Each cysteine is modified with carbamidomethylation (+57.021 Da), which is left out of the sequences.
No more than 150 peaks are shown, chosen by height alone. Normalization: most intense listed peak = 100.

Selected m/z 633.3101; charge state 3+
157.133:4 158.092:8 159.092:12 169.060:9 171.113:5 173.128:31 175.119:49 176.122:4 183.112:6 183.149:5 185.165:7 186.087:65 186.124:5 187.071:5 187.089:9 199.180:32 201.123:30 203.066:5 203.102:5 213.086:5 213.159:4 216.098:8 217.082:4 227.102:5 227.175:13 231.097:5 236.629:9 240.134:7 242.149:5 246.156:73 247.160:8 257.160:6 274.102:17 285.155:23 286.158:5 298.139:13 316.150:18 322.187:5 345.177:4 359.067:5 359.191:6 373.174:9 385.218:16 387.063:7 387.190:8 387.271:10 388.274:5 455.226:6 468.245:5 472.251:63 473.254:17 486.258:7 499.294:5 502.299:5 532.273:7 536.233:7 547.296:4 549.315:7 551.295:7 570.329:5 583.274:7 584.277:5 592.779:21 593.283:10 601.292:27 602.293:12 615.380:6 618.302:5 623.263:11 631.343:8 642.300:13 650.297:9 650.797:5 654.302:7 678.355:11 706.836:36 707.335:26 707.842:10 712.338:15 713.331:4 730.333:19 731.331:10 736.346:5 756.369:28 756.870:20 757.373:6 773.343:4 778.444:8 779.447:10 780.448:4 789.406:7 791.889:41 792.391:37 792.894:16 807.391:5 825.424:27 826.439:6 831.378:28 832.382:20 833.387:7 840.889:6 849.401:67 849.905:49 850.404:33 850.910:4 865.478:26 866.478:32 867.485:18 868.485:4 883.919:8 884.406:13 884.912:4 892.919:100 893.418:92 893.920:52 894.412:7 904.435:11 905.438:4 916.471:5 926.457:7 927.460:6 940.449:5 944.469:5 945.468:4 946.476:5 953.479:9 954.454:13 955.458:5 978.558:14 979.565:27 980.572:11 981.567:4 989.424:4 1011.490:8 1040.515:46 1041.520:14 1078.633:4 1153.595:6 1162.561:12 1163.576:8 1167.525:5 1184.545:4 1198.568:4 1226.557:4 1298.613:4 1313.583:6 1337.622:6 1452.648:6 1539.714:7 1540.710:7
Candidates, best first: {"ISDAVLDAFLTEEPEAR + a sodium ion in place of a proton (+21.982 Da) (site open)": "90%"}
Organism: Ruegeria pomeroyi
Fragment ions:
| m/z | ion |
|---|---|
| 158.092 | y1-NH3 |
| 171.113 | AV internal |
| 173.128 | a2 |
| 175.119 | y1 |
| 176.122 | y1 isotope |
| 183.112 | b2-H2O |
| 185.165 | VL-CO internal |
| 187.071 | DA internal |
| 201.123 | b2 |
| 203.066 | SD internal |
| 203.102 | TE-CO internal |
| 213.086 | TE-H2O internal |
| 213.159 | VL internal |
| 227.102 | EP internal |
| 231.097 | TE internal |
| 236.629 | y4^2+ |
| 246.156 | y2 |
| 247.160 | y2 isotope |
| 274.102 | SDA internal |
| 298.139 | b3-H2O |
| 316.150 | b3 |
| 359.191 | a4 |
| 373.174 | SDAV internal |
| 387.190 | b4 |
| 455.226 | y4-NH3 |
| 468.245 | b5-H2O |
| 472.251 | y4 |
| 473.254 | y4 isotope |
| 486.258 | b5 |
| 601.292 | y5 |
| 602.293 | y5 isotope |
| 650.297 | y11^2+ |
| 650.797 | y11^2+ isotope |
| 706.836 | y12^2+ |
| 707.335 | y12^2+ isotope |
| 707.842 | y12^2+ 2nd isotope |
| 730.333 | y6 |
| 731.331 | y6 isotope |
| 736.346 | b7 |
| 756.369 | y13^2+ |
| 756.870 | y13^2+ isotope |
| 757.373 | y13^2+ 2nd isotope |
| 791.889 | y14^2+ |
| 792.391 | y14^2+ isotope |
| 792.894 | y14^2+ 2nd isotope |
| 807.391 | b8 |
| 831.378 | y7 |
| 832.382 | y7 isotope |
| 833.387 | y7 2nd isotope |
| 840.889 | y15-NH3^2+ |
| 849.401 | y15^2+ |
| 849.905 | y15^2+ isotope |
| 850.404 | y15^2+ 2nd isotope |
| 850.910 | y15^2+ 3rd isotope |
| 883.919 | y16-H2O^2+ |
| 884.406 | y16-NH3^2+ |
| 884.912 | y16-NH3^2+ isotope |
| 892.919 | y16^2+ |
| 893.418 | y16^2+ isotope |
| 893.920 | y16^2+ 2nd isotope |
| 926.457 | y8-H2O |
| 927.460 | y8-H2O isotope |
| 944.469 | y8 |
| 945.468 | y8 isotope |
| 946.476 | y8 2nd isotope |
| 954.454 | b9 |
| 955.458 | b9 isotope |
| 1162.561 | y10 |

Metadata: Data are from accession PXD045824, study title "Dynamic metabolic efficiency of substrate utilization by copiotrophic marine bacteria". The study's record names Alteromonas macleodii and Ruegeria pomeroyi DSS-3. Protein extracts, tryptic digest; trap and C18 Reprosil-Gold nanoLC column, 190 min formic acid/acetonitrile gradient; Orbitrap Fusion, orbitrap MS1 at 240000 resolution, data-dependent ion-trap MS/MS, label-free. Recorded for this sample: strain: DSS-3; material: cells; medium: acetate. The digest was prepared with trypsin. Tandem mass spectra were obtained on Orbitrap Fusion.